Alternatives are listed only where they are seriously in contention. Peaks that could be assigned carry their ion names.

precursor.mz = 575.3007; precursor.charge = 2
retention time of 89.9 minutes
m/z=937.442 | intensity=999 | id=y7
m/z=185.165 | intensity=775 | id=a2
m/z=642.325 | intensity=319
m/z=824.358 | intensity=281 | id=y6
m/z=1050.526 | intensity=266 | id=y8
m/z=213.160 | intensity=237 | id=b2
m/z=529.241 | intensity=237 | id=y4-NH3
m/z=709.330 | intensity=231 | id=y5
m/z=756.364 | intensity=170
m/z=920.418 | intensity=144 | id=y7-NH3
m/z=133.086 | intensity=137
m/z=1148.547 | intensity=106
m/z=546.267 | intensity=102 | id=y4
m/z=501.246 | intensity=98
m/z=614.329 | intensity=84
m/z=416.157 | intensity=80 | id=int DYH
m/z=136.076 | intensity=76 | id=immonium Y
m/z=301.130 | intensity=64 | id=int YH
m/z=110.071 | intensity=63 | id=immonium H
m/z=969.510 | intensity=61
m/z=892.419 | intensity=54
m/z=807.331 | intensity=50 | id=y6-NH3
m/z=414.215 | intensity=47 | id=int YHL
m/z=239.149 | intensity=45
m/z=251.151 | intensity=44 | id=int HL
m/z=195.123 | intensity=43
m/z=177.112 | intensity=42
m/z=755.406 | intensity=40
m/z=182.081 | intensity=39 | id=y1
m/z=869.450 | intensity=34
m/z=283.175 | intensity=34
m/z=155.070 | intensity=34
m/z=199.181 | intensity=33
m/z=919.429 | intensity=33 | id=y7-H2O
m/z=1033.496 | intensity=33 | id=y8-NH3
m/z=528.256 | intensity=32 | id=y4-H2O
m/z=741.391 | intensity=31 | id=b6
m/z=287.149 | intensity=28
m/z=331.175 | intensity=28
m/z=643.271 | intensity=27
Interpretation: VLLDYHLNY
Confidence: secure, 99%
PTMs: none
Chemical formula: C55H80N12O15
Intensity explained: 73%
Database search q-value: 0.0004
Source protein: Fragile X messenger ribonucleoprotein 1 (FMR1, Q06787)
Taxon: Homo sapiens

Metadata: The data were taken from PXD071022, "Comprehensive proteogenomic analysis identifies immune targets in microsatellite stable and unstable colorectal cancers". The sample derives from Homo sapiens. Conditions of this sample: material: primary tumor tissue (colon); clinical group: mucinous adenocarcinoma; extract: HLA class I peptides (W6/32 immunoprecipitation). The peptides under study were measured in the absence of a protease digestion step. The instrument was Orbitrap Ascend.